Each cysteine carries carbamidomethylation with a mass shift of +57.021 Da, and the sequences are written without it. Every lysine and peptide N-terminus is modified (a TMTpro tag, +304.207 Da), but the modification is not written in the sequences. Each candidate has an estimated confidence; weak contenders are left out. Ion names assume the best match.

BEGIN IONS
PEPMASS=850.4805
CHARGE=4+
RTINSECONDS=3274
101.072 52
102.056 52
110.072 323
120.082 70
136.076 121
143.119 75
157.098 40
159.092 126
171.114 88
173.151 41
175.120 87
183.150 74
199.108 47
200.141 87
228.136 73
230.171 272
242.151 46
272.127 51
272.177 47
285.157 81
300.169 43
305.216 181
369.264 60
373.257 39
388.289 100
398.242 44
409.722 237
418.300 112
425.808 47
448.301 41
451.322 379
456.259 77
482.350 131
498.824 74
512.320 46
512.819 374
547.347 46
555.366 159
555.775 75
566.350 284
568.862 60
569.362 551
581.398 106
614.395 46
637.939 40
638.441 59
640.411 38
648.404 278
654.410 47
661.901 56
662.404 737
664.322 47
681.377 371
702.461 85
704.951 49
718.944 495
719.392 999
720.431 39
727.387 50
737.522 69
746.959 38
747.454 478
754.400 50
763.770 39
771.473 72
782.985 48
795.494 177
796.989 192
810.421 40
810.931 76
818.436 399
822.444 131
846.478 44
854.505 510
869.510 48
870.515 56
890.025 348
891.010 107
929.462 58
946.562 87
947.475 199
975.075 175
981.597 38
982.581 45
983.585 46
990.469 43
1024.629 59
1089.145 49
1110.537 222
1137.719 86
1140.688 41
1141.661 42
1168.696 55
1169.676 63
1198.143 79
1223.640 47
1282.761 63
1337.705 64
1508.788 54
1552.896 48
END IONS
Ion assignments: y(1) +K 451.32, y(2) +D 566.35, y(3) +D 681.38, y(4) +H 818.44, y(4)++ 409.72, y(5) +E 947.48, y(6) +Y 1110.54, y(6)++ 555.78, y(7) +I 1223.64, y(10)++ +GLN 754.40, y(11)++ +L 810.93, b(1) +K 737.52, b(1)++ 369.26, b(3)++ +GT 448.30, b(4) +E 1024.63, b(4)++ 512.82, b(5) +L 1137.72, b(5)++ 569.36, b(6)++ +W 662.40, b(7)++ +L 718.94, b(8)++ +G 747.45, b(9)++ +V 796.99, b(10)++ +D 854.51, b(11)++ +A 890.03, b(12)++ +L 946.56, b(13)++ +G 975.08, y(5)-H2O 929.46, LG-CO internal 143.12, GV internal 157.10, LG internal 171.11, LN-CO internal 200.14, LN internal 228.14, ALG internal 242.15, GVD internal 272.13, GLN internal 285.16, LGLN internal 398.24, WLGV internal 456.26, E immonium 102.06, H immonium 110.07, Y immonium 136.08, W immonium 159.09, tag ion 305.22
Leading candidate: KGTELWLGVDALGLNIYEHDDK
Conf.: high, 99%
Calculated mass: 3397.8703 Da | Error: +6.6 ppm | Matched intensity: 62% | Protein match: Radixin (Rdx, P26043) | Position in protein: 212-233 | Protein's organism: Mus musculus | Precursor neutral mass: 3397.893 Da

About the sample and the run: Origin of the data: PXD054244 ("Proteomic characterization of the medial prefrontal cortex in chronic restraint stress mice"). The sample is from Mus musculus. Recorded for this sample: material: medial prefrontal cortex. Protease: trypsin. Which instrument? Orbitrap Fusion Lumos.